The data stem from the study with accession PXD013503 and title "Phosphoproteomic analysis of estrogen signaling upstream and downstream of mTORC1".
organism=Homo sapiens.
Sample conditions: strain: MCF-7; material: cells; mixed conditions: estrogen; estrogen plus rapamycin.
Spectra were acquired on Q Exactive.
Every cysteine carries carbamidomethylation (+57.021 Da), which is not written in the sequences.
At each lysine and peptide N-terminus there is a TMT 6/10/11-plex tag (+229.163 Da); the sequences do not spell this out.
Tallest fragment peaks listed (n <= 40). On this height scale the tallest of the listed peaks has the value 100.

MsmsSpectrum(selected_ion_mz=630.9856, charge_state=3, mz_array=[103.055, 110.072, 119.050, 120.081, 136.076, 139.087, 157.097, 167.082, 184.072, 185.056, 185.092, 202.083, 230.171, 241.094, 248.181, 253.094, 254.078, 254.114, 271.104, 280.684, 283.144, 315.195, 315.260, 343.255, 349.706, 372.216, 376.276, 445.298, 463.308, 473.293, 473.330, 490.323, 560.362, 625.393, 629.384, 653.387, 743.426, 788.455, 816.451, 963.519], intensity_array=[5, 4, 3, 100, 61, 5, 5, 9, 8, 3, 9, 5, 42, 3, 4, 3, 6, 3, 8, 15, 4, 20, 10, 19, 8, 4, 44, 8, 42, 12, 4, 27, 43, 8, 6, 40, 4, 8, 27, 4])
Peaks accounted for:
120.081: F immonium
136.076: Y immonium
157.097: internal PS-CO
167.082: internal PS-H2O
184.072: internal SN-H2O
185.092: internal PS
202.083: internal SN
230.171: tag ion
280.684: y3^2
315.195: y4-H3PO4^2
315.260: a1
343.255: b1
372.216: y5-H3PO4^2
376.276: y1
445.298: y2-H2O
463.308: y2
490.323: b2
560.362: y3
625.393: a3
629.384: y4-H3PO4
653.387: b3
743.426: y5-H3PO4
788.455: a4
816.451: b4
963.519: b5
Peptide: IFYYFSNS(ph)PSK
Confidence: high
Formula: C82[13C]8H130N15[15N]2O25P; Calculated mass: 1889.9370 Da; Explained intensity: 88%; Backbone bonds with an ion: 8 of 10; Source protein: Retinoblastoma-like protein 2 (RBL2, Q08999); Taxon: Homo sapiens; Neutral mass: 1889.935 Da; Residues whose order the peaks leave open: S6-S8